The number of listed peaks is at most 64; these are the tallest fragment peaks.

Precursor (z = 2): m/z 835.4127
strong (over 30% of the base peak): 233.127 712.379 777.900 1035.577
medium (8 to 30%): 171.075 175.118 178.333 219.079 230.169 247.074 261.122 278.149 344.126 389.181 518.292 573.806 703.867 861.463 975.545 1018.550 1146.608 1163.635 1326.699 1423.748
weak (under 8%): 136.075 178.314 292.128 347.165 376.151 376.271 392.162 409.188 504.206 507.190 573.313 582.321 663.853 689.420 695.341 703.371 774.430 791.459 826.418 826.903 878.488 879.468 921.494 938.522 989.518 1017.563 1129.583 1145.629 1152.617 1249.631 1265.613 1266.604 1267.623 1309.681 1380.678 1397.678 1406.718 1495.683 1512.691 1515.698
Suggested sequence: DMPYQPFSK(+229.16)GDR
Match confidence: 0.99
Could also be: none found
Calculated monoisotopic mass: 1668.8133 Da
Intensity explained: 80%
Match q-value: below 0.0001
Source protein: Eukaryotic translation initiation factor 3 subunit D (EIF3D, O15371)
Location: 27-38
Taxon: Homo sapiens
Observed mass: 1668.811 Da
Stretches of unproven order: S8-K9
Peak annotations:
  175.118 y1
  347.165 y3
  791.459 y5
  938.522 y6
  1035.577 y7
  518.292 y7^2+
  1163.635 y8
  582.321 y8^2+
  1326.699 y9
  663.853 y9^2+
  1423.748 y10
  712.379 y10^2+
  777.900 y11^2+
  247.074 b2
  344.126 b3
  507.190 b4
  1380.678 b10
  774.430 y5-NH3
  921.494 y6-NH3
  1017.563 y7-H2O
  1018.550 y7-NH3
  1145.629 y8-H2O
  1146.608 y8-NH3
  573.313 y8-H2O^2+
  573.806 y8-NH3^2+
  1309.681 y9-NH3
  1406.718 y10-NH3
  703.371 y10-H2O^2+
  703.867 y10-NH3^2+
  219.079 a2
  826.903 p-NH3^2+
  233.127 internal PY-CO
  261.122 internal PY
  292.128 internal YQ
  389.181 internal PYQ
  392.162 internal MPY
  689.420 internal PFSK(+229.16)
  861.463 internal PFSK(+229.16)GD
  136.075 immonium Y
  230.169 whole tag

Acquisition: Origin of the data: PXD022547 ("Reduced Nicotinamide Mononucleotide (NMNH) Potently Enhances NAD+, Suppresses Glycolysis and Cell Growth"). Taxon: Homo sapiens. Recorded for this sample: material: cultured cells. The digest was prepared with trypsin. Mass spectrometer Orbitrap Fusion Lumos, fragmentation HCD.